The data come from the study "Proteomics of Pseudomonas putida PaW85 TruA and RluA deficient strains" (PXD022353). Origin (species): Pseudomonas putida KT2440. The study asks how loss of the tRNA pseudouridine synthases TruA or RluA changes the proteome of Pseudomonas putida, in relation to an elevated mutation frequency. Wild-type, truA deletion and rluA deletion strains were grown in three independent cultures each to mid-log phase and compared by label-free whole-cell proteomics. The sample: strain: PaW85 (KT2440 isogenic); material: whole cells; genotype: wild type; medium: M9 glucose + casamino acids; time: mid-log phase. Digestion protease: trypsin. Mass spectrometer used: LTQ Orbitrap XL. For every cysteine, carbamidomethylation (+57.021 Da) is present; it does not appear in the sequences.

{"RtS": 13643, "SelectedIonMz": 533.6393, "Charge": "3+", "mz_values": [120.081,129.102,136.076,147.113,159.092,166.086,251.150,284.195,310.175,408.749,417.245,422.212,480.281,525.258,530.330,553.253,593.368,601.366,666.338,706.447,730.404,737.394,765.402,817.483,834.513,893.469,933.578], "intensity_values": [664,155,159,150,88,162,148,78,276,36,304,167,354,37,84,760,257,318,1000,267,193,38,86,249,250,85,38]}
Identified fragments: 129.10 = y(1)-H2O | 136.08 = Y immonium | 147.11 = y(1) | 251.15 = b(2) | 284.20 = int. LLG | 310.18 = y(2) | 422.21 = b(4) | 480.28 = y(4) | 525.26 = a(5) | 553.25 = b(5) | 593.37 = y(5) | 666.34 = b(6) | 706.45 = y(6) | 765.40 = b(7) | 817.48 = y(7)-NH3 | 834.51 = y(7) | 893.47 = b(8) | 933.58 = y(8)
Possible sequences:
1. HLNGMLVQLLGLYK, probability 99%
Monoisotopic mass: 1597.9014 Da
Precursor error: -3.3 ppm
Cleavages seen: 10 of 13
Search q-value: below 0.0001
Measured neutral mass: 1597.896 Da
Residues whose order the peaks leave open: H1-L2, N3-G4, G11-L12
Looks chimeric with: VPSVVADSLEAIIER (3+, m/z 533.30): 417.25 = y(3) | 530.33 = y(4) | 601.37 = y(5) | 730.40 = y(6)